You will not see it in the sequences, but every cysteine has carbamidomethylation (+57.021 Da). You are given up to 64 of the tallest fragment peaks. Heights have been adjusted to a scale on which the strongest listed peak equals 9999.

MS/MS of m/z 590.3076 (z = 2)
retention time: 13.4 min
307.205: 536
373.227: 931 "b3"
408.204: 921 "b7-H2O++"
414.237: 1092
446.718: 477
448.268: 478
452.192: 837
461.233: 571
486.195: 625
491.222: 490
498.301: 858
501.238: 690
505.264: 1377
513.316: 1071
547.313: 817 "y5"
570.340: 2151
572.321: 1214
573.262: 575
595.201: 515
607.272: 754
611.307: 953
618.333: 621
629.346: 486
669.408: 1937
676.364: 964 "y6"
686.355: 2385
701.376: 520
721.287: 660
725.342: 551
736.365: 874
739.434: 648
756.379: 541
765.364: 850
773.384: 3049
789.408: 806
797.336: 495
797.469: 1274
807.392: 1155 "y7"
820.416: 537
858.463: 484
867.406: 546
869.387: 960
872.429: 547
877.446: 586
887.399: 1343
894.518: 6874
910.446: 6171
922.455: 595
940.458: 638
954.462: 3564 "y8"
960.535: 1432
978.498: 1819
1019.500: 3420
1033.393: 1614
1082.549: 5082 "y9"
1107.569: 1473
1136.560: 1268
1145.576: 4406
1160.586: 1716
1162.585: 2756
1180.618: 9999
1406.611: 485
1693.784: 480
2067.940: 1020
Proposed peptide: PKFMETVAEK (prob. 80%); none of these (prob. 20%)

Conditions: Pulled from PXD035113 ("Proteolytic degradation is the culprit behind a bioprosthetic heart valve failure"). Sample source (organism): Homo sapiens. Peptides were generated by digestion with trypsin. The spectra were recorded on maXis.